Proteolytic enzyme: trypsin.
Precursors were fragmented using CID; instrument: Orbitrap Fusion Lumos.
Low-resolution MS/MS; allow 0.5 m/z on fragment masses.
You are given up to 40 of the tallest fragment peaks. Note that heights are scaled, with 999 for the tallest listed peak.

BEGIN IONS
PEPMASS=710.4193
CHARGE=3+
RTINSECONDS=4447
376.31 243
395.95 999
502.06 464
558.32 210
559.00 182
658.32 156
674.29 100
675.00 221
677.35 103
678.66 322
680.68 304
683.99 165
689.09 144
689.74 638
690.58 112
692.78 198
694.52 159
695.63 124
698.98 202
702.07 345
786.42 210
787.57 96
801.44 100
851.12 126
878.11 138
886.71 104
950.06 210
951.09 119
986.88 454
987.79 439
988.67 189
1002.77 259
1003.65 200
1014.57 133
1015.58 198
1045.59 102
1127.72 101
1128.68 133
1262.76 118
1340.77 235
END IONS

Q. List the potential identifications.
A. (+229.16)-AEVEQVELPDGK(+229.16)K(+229.16) - 0.99

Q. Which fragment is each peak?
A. y1+ at 376.31, y3++ at 395.95, y5++ at 502.06, y6++ at 558.32, b4+ at 658.32, b11-H2O++ at 689.74, b11++ at 698.98, b5+ at 786.42, b5+ M+1 at 787.57, y10++ at 801.44, y5+ at 1002.77, y5+ M+1 at 1003.65, b7+ at 1014.57, b8+ at 1127.72

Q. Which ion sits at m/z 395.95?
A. The peak at m/z 395.95 is assigned to y3++, which represents the last 3 residues (GKK), charge 2+.

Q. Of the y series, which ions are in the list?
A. y1, y3, y5, y6 and y10.

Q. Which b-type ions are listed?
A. b4, b5, b7, b8 and b11.